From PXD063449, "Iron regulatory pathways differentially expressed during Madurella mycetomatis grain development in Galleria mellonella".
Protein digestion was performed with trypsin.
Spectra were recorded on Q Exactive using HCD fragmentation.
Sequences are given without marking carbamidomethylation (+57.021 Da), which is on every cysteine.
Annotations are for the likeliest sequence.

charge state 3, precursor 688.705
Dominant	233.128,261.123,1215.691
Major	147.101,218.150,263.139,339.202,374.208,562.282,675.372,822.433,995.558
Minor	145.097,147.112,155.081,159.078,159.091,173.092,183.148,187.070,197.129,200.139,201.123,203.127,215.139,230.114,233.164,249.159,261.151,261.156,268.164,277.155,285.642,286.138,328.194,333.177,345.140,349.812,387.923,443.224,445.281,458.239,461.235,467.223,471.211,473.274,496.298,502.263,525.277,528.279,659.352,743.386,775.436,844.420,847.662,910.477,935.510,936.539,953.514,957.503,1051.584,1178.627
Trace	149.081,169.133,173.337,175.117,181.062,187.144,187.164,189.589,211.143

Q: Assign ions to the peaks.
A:
145.097	a_2
147.112	y_1
155.081	b_2-18
173.092	b_2
200.139	y_2-18
201.123	y_2-17
218.150	y_2
268.164	b_3-18
286.138	internal VEG
333.177	y_3
345.140	internal TQD
374.208	internal IPY
443.224	y_4-18
461.235	y_4
473.274	internal PYIV
525.277	y_9^2
528.279	b_5-18
562.282	y_5
675.372	y_6
822.433	y_7
935.510	y_8

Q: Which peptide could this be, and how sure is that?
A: ATIPYIVEGANLFLTQDAK (0.99)

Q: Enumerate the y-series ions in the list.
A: y1, y2, y3, y4, y5, y6, y7, y8 and y9.

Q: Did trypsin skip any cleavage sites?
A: Count: 0.

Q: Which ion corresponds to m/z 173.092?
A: The m/z 173.092 peak is b_2, meaning the first 2 residues (AT), charge 1+.